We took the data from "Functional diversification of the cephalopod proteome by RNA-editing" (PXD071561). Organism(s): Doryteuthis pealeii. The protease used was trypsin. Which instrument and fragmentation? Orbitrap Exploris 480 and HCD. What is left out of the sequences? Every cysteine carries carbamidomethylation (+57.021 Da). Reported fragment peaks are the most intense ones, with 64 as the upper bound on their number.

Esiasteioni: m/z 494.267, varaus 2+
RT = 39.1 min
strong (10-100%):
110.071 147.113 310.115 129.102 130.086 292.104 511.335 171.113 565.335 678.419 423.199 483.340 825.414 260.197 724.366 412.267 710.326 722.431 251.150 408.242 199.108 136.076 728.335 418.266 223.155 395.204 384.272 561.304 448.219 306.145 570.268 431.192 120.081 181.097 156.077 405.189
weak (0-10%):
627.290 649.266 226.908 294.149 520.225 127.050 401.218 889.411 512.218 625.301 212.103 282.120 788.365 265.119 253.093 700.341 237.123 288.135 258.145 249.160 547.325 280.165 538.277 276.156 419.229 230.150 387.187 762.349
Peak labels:
147.113 → y1
260.197 → y2
418.266 → y4
565.335 → y5
678.419 → y6
408.242 → y7 2+
310.115 → b3
423.199 → b4
212.103 → b4 2+
570.268 → b5
627.290 → b6
728.335 → b7
129.102 → y1-H2O
130.086 → y1-NH3
547.325 → y5-H2O
292.104 → b3-H2O
405.189 → b4-H2O
710.326 → b7-H2O
282.120 → a3
395.204 → a4
700.341 → a7
223.155 → internal-HL-CO
251.150 → internal-HL
253.093 → internal-N(+0.98)H
288.135 → internal-FGT-H2O
306.145 → internal-FGT
419.229 → internal-LFGT
110.071 → imm(H)
120.081 → imm(F)
Possible identities: {"GN(+0.98)HLFGTLK": 0.98}
Elemental formula: C45H70N12O13; Share of listed intensity explained: 65%; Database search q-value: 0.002; Precursor neutral mass: 986.519 Da